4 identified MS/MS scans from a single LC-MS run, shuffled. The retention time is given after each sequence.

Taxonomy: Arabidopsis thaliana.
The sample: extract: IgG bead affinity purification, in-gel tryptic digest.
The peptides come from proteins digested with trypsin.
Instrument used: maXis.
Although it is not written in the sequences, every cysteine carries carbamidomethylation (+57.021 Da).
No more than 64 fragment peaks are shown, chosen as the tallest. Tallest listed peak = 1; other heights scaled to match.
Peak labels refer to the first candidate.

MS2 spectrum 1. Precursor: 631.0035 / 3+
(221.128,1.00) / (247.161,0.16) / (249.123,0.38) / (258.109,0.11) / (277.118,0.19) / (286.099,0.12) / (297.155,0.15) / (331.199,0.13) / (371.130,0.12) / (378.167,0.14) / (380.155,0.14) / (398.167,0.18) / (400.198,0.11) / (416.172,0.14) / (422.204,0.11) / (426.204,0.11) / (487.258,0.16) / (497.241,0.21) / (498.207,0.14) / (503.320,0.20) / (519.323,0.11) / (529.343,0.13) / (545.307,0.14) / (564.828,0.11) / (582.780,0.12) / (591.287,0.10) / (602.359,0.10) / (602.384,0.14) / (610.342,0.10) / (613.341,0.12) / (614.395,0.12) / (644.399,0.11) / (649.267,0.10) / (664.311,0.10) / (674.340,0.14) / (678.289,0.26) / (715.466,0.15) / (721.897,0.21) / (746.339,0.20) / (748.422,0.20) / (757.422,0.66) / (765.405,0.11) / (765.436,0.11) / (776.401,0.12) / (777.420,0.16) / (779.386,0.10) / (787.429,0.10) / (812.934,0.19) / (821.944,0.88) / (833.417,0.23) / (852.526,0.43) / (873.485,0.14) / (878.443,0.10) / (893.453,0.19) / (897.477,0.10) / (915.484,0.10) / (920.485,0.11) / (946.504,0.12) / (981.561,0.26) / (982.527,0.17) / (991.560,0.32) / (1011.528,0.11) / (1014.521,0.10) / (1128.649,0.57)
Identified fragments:
mz,ion
503.320,y5
602.384,y6
715.466,y7
852.526,y8
981.561,y9
1128.649,y10
564.828,y10^2+
721.897,y13^2+
757.422,y14^2+
821.944,y15^2+
249.123,b2
378.167,b3
748.422,y14-H2O^2+
812.934,y15-H2O^2+
746.339,b7-NH3
221.128,a2
277.118,internal FE
Sequence: TFEATNVFEHLVSIGVK [secure]
Eluted at 61.4 min

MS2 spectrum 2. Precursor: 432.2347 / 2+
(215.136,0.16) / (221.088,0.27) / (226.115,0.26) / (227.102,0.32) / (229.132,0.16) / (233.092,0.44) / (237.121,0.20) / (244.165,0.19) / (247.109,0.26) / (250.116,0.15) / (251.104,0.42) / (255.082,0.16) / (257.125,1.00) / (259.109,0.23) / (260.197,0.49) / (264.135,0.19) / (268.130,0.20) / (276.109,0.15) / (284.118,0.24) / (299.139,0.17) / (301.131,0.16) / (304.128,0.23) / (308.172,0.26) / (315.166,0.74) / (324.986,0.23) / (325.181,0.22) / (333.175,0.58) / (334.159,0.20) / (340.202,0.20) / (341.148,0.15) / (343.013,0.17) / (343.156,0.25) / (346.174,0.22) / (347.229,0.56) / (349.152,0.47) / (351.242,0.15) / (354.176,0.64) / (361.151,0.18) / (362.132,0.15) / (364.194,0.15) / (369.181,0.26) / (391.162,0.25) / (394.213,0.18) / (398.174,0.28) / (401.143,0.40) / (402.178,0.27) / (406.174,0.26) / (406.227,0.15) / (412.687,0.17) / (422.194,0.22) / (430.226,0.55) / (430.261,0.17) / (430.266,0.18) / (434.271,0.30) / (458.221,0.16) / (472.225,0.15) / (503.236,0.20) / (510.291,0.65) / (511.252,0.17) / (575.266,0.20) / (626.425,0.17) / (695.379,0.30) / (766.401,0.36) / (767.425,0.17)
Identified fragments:
mz,ion
260.197,y2
347.229,y3
510.291,y4
695.379,y6
766.401,y7
226.115,b3
354.176,b4
Sequence: PAGQYSLK [secure]
Eluted at 27.3 min

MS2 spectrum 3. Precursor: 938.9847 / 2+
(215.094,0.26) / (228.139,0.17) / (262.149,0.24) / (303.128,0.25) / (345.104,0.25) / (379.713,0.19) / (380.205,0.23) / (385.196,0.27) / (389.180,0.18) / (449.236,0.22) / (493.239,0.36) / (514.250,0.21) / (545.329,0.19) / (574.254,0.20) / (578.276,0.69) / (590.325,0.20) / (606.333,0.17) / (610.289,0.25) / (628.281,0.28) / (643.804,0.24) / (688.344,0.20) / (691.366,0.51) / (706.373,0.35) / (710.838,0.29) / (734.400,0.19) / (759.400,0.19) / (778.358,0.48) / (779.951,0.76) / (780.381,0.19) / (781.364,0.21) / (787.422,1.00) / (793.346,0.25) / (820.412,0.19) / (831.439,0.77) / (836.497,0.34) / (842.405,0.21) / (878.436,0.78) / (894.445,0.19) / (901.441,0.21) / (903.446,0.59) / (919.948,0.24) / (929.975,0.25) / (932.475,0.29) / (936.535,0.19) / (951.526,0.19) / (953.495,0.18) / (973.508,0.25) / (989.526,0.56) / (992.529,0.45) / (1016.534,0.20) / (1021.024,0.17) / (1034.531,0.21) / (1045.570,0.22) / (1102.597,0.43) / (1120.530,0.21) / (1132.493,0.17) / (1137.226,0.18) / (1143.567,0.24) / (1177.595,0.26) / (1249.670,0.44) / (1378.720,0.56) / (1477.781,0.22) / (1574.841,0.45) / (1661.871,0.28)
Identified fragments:
mz,ion
449.236,y4
578.276,y5
691.366,y6
989.526,y9
1102.597,y10
1249.670,y11
1378.720,y12
1477.781,y13
1574.841,y14
1661.871,y15
831.439,y15^2+
303.128,b3
787.422,y7-NH3
610.289,b6-H2O
929.975,p-H2O^2+
Sequence: SQSPVEFINALIESQSK [secure]
Eluted at 72.1 min

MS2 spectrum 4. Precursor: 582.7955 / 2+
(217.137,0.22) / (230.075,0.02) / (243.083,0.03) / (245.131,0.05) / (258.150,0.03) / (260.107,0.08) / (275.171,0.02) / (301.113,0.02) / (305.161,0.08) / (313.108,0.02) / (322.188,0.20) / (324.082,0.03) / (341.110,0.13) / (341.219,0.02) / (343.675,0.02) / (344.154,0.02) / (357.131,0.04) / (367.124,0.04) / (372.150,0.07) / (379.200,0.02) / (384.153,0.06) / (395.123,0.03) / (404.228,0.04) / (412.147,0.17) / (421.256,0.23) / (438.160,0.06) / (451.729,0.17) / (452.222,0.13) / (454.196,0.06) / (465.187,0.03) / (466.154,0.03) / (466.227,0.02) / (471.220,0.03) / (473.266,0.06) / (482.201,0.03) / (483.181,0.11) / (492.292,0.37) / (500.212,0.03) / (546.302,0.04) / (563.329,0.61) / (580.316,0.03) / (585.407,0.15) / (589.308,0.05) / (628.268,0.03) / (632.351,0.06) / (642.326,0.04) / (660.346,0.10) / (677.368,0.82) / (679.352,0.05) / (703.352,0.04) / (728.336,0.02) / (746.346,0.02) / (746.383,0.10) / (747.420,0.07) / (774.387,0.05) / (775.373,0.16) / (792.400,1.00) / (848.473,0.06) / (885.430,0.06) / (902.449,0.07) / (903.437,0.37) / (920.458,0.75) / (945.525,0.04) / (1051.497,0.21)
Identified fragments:
mz,ion
322.188,y2
421.256,y3
492.292,y4
563.329,y5
677.368,y6
792.400,y7
920.458,y8
1051.497,y9
245.131,b2
305.161,y2-NH3
404.228,y3-NH3
546.302,y5-NH3
660.346,y6-NH3
775.373,y7-NH3
903.437,y8-NH3
452.222,y8-NH3^2+
217.137,a2
230.075,internal N[Deamidated]N
260.107,internal MQ
301.113,internal N[Deamidated]NA
372.150,internal N[Deamidated]NAA
Sequence: IMQN[Deamidated]NAAVFR [secure]
Eluted at 34.7 min